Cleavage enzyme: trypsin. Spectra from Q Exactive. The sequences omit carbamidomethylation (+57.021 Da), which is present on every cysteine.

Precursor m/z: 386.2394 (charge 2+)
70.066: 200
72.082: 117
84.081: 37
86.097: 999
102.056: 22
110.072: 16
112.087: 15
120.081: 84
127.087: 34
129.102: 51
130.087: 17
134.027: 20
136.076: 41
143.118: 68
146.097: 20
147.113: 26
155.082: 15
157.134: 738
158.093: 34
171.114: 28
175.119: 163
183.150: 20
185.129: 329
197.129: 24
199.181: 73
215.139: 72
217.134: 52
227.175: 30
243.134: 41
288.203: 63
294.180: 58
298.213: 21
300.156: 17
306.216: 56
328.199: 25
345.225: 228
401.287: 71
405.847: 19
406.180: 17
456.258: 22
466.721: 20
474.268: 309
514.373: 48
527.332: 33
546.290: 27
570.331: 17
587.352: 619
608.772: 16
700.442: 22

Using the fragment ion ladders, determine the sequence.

The precursor, m/z 386.2394 with charge state 2+, has neutral mass 770.464 Da.

y series (read from the C-terminus; start 19.018, water plus a proton):
y1 175.119: +156.101 = R
y2 288.203: +113.084 = L/I
y3 345.225: +57.022 = G
y4 474.268: +129.043 = E
y5 587.352: +113.084 = L/I
y6 700.442: +113.090 = L/I
Between the last y ion and the whole peptide (MH+): 71.03 = A

b fragments, read from the N-terminus, starting with one proton (1.007):
b2 185.129: +184.122 = tentatively A + L/I, order unknown
b3 298.213: +113.084 = L/I

The peptide in the match is ALLEGLR, at 770.465 Da by calculation. Telling L from I takes more than these masses.

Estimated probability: 99%
Peak identities: 86.097 (imm L/I) | 157.134 (a2) | 587.352 (y5) | 185.129 (b2) | 474.268 (y4) | 345.225 (y3) | 175.119 (y1) | 199.181 (internal LL-CO) | 215.139 (internal LE-CO) | 143.118 (internal GL-CO) | 288.203 (y2) | 294.180 (y5 2+) | 243.134 (internal LE) | 158.093 (y1-NH3) | 227.175 (internal LL) | 171.114 (internal GL) | 328.199 (y3-NH3) | 102.056 (imm E) | 700.442 (y6) | 456.258 (y4-H2O) | 298.213 (b3) | 300.156 (internal LEG) | 112.087 (imm R-NH3)